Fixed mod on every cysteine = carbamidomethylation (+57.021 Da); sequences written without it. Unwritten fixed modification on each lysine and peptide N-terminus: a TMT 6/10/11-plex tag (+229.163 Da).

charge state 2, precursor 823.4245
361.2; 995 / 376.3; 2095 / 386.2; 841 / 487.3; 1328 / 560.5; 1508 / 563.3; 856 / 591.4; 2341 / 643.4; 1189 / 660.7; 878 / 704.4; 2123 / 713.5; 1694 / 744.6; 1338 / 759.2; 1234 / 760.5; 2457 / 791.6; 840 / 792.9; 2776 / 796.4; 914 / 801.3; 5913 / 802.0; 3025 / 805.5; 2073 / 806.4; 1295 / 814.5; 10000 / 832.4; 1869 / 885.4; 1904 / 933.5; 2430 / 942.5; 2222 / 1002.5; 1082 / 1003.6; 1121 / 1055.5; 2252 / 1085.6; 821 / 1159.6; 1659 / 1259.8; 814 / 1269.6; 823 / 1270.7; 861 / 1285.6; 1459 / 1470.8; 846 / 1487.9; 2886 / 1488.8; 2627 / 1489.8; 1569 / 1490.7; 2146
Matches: {"MTEIQTPENTPR": "99%"}
PTMs: only the fixed ones | Theoretical neutral mass: 1644.8344 Da | Precursor mass error: +0.0 ppm | Share of listed intensity explained: 30% | Bonds covered: 6 of 11 | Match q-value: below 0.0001 | Protein's organism: Homo sapiens
Ions assigned:
ion	m/z
b1	361.2
y4	487.3
a3	563.3
b3	591.4
y11++	643.4
b4	704.4
y6	713.5
y7-H2O	796.4
b5	832.4
b6	933.5
y8	942.5
y9	1055.5
b8	1159.6
y11	1285.6

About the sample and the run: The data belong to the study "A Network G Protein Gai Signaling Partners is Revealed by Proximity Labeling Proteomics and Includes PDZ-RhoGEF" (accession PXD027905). Derived from Homo sapiens. Digestion of the proteins employed trypsin. The peptide ions were fragmented by CID; the mass spectrometer was Orbitrap Fusion. Fragment m/z values are accurate only to about 0.5.